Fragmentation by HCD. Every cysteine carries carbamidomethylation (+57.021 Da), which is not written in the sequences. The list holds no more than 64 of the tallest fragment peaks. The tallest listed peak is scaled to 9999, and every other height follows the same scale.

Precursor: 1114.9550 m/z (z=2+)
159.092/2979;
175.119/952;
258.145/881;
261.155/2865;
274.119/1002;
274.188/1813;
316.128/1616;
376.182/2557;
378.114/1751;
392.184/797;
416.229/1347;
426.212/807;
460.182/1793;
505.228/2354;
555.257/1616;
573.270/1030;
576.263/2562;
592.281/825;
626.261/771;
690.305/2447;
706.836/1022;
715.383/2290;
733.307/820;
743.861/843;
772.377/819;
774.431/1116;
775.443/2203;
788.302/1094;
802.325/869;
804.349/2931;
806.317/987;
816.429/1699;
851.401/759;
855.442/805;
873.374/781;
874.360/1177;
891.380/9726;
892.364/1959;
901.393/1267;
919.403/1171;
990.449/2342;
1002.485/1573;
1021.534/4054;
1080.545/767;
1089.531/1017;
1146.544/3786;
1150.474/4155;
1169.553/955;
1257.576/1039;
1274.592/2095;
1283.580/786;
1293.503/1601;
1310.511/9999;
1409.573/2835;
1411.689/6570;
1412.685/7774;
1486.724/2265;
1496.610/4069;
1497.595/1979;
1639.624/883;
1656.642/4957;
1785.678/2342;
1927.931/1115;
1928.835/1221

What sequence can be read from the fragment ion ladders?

With a charge of 2+, the precursor at m/z 1114.9550 amounts to 2227.895 Da as a neutral molecule.

Start at 19.018 (water plus a proton) and follow the y series from the C-terminus:
y2 261.155: +242.137 = perhaps E + L/I, or K + N (order unknown)
y3 376.182: +115.027 = D
y4 505.228: +129.046 = E
y5 576.263: +71.035 = A
y6 690.305: +114.042 = N
y7 804.349: +114.044 = N
y8 891.380: +87.031 = S
y9 990.449: +99.069 = V
y10 1150.474: +160.025 = C(+57.02)
y11 1310.511: +160.037 = C(+57.02)
y12 1409.573: +99.062 = V
y13 1496.610: +87.037 = S
y14 1656.642: +160.032 = C(+57.02)
y15 1785.678: +129.036 = E
From the final y ion to the whole peptide (MH+): 443.22 = an unresolved gap

b ladder (N-terminus first), start = proton (1.007):
b? 258.145: +257.138 = perhaps E + K, or R + T (order unknown)
b? 573.270: +315.125 = perhaps E + W (order unknown)
b? 919.403: +346.133 = an unresolved gap

From b 258.145, y 1785.678 and the neutral mass: 186.09 = W

These singly charged ions give only part of the sequence: {257.138}WECSVCCVSNNAED{242.137}.

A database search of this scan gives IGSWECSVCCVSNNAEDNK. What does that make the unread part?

The gap of 257.138 is IGS, calculated 257.138.
The gap of 242.137 is NK, calculated 242.138.
Peptide mass: 2227.893 Da (calculated).

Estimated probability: 99%
Fragment matches: y2 at 261.155, y3 at 376.182, y4 at 505.228, y5 at 576.263, y6 at 690.305, y7 at 804.349, y8 at 891.380, y9 at 990.449, y10 at 1150.474, y11 at 1310.511, y12 at 1409.573, y13 at 1496.610, y14 at 1656.642, y15 at 1785.678, b3 at 258.145, b5 at 573.270, b8 at 919.403, y8-H2O at 873.374, y8-NH3 at 874.360, y14-NH3 at 1639.624, b4-H2O at 426.212, b5-H2O at 555.257, b7-H2O at 802.325, b8-H2O at 901.393, SW internal at 274.119, WE internal at 316.128, GSWE internal at 460.182, immonium W at 159.092